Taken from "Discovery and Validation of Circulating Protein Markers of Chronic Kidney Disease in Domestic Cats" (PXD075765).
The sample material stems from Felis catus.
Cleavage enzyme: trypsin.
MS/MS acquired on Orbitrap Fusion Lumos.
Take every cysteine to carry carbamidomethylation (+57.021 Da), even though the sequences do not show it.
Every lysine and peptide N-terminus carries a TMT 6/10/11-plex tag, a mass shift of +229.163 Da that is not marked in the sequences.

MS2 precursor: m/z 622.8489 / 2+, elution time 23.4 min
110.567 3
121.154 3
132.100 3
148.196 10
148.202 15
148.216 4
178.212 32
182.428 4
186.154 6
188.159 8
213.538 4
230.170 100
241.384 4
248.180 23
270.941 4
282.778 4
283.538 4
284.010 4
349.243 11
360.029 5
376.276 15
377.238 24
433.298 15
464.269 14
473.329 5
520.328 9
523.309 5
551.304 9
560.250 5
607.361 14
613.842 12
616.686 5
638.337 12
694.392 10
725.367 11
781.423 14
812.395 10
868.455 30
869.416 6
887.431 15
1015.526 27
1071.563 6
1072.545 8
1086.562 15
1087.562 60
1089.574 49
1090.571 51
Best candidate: FSSSSSGK
Probability: 99%
PTMs: only the fixed ones | Formula: C48[13C]8H91N11[15N]2O18 | Matched intensity: 45% | Bond coverage: 7 of 7 | Observed mass: 1243.683 Da
Identified fragments: cleaved tag 230.170 | a1+ 349.243 | y1+ 376.276 | b1+ 377.238 | y2+ 433.298 | b2+ 464.269 | y3+ 520.328 | a3+ 523.309 | b3+ 551.304 | y4+ 607.361 | precursor-H2O++ 613.842 | b4+ 638.337 | y5+ 694.392 | b5+ 725.367 | y6+ 781.423 | b6+ 812.395 | y7+ 868.455 | b7+ 869.416